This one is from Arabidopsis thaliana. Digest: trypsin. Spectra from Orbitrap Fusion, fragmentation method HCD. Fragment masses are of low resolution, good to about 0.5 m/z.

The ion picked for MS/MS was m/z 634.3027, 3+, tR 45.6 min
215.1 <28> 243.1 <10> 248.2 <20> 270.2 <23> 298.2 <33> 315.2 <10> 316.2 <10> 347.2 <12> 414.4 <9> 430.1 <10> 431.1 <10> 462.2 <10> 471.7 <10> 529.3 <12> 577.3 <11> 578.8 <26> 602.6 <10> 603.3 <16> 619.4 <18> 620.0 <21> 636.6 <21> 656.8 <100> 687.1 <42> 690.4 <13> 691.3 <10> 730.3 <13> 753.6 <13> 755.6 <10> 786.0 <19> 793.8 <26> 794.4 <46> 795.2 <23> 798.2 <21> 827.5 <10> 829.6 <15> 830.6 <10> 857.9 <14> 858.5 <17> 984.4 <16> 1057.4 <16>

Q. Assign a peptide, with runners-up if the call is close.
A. WKDVTDVDDHLDDVTK (0.99)

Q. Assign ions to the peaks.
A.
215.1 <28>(n/a) 243.1 <10>(n/a) 248.2 <20>(y2) 270.2 <23>(n/a) 298.2 <33>(b2-NH3) 315.2 <10>(b2) 316.2 <10>(n/a) 347.2 <12>(y3) 414.4 <9>(y7^2+) 430.1 <10>(b3) 431.1 <10>(n/a) 462.2 <10>(y4) 471.7 <10>(n/a) 529.3 <12>(b4 or y9^2+) 577.3 <11>(y5) 578.8 <26>(y10^2+) 602.6 <10>(n/a) 603.3 <16>(n/a) 619.4 <18>(n/a) 620.0 <21>(n/a) 636.6 <21>(y11^2+) 656.8 <100>(n/a) 687.1 <42>(y12^2+) 690.4 <13>(y6) 691.3 <10>(n/a) 730.3 <13>(n/a) 753.6 <13>(n/a) 755.6 <10>(n/a) 786.0 <19>(n/a) 793.8 <26>(y14^2+) 794.4 <46>(n/a) 795.2 <23>(n/a) 798.2 <21>(n/a) 827.5 <10>(y7 or b14^2+) 829.6 <15>(n/a) 830.6 <10>(n/a) 857.9 <14>(y15^2+) 858.5 <17>(n/a) 984.4 <16>(n/a) 1057.4 <16>(y9)

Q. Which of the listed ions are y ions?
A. y2, y3, y4, y5, y6, y7, y9, y10, y11, y12, y14 and y15.